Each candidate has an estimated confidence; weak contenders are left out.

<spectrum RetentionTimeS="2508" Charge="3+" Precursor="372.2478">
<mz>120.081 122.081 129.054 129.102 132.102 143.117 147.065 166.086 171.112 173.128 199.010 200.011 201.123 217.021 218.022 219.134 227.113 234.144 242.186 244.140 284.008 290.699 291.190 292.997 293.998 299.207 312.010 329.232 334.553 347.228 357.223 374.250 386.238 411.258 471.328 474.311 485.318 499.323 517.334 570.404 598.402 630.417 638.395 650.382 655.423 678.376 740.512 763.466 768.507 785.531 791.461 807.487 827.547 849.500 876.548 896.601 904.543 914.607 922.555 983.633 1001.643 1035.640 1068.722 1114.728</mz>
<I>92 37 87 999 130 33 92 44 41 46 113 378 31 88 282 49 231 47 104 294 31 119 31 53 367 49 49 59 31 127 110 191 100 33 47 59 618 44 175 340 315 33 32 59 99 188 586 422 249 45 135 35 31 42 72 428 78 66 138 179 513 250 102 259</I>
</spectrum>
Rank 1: SRIKLGLKSL
Probability correct: 0.50
Next best: SRIKLGIKSL 0.50
Measured neutral mass: 1113.722 Da
Peak assignments under the best match: 132.102 = y1, 201.123 = y2-H2O, 219.134 = y2, 227.113 = b2-NH3, 244.140 = b2, 290.699 = b5-H2O++, 291.190 = b5-NH3++, 299.207 = int KLG, 329.232 = a3, 347.228 = y3, 357.223 = b3, 386.238 = int GLKS, 485.318 = b4, 499.323 = y5-H2O, 517.334 = y5, 570.404 = a5, 598.402 = b5, 630.417 = y6, 638.395 = b6-NH3, 655.423 = b6, 740.512 = a7, 768.507 = b7, 896.601 = b8, 983.633 = b9, 1114.728 = prec

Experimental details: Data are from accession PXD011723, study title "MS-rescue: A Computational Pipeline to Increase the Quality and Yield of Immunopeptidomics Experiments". Species: Homo sapiens. Immunopeptidomics of the Jurkat T-cell leukemia line, in which HLA class I peptides were isolated after cell lysis with different detergents at concentrations above or below their critical micelle concentration. The data serve to test a computational pipeline that refines peptide-spectrum assignment using the HLA allele binding specificities of the cell line. Detergent lysis, W6/32 anti-HLA class I immunoprecipitation, acid elution, reversed-phase prefractionation pooled into two fractions (odd/even), nano-UPLC-MS/MS on Orbitrap Fusion Lumos, unspecific cleavage, label-free. A protease was not used on the sample before the peptides were measured. Data were collected on Orbitrap Fusion Lumos.